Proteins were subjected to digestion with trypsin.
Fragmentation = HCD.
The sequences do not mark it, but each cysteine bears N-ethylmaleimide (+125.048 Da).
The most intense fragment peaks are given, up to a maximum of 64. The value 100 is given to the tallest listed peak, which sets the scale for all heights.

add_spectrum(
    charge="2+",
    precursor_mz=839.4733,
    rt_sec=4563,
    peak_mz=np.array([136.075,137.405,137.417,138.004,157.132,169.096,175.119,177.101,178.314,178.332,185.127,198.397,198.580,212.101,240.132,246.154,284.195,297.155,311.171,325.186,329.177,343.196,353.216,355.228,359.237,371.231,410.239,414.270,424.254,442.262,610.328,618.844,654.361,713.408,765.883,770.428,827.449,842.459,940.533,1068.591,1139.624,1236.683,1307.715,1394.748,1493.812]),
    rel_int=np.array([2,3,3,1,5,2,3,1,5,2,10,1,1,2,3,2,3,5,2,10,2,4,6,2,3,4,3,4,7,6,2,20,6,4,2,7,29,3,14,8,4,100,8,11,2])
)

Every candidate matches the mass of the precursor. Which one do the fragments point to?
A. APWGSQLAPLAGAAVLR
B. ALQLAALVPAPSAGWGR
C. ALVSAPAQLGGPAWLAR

Answer: C

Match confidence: confident, 99%
Marked peaks:
175.119,y1
246.154,y2
359.237,y3
713.408,y6
770.428,y7
827.449,y8
940.533,y9
1068.591,y10
1139.624,y11
1236.683,y12
618.844,y12(2+)
1307.715,y13
654.361,y13(2+)
1394.748,y14
1493.812,y15
185.127,b2
284.195,b3
371.231,b4
442.262,b5
610.328,y12-17(2+)
353.216,b4-18
424.254,b5-18
157.132,a2
414.270,a5
169.096,internal AP
212.101,internal GGP
240.132,internal APA
297.155,internal PAQ
325.186,internal LGGP
410.239,internal PAQL